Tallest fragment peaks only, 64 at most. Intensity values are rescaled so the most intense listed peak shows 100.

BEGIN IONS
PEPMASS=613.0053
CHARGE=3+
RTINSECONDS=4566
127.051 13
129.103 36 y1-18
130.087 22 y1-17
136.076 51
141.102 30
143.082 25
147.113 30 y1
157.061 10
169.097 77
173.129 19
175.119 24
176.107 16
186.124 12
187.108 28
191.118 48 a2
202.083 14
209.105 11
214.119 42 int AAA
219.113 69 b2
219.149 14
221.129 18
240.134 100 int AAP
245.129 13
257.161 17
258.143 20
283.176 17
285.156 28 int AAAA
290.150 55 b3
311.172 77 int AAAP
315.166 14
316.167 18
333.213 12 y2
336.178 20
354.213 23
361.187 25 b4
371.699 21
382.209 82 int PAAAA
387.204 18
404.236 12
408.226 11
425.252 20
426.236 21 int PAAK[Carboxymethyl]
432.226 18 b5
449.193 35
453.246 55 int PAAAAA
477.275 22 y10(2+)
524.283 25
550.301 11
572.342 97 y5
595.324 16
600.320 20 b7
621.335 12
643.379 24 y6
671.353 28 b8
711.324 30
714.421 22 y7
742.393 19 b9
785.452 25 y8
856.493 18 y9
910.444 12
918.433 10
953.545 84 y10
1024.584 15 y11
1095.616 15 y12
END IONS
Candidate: FAAAAPAAAAAPAAAAPAAK[Carboxymethyl]K
Conf.: likely, 75%
Measured neutral mass: 1835.994 Da

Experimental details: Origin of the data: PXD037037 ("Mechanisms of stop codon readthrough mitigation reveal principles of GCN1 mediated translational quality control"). Species listed for the study: Caenorhabditis elegans and Homo sapiens. Protease: trypsin. Instrument: Q Exactive HF, HCD.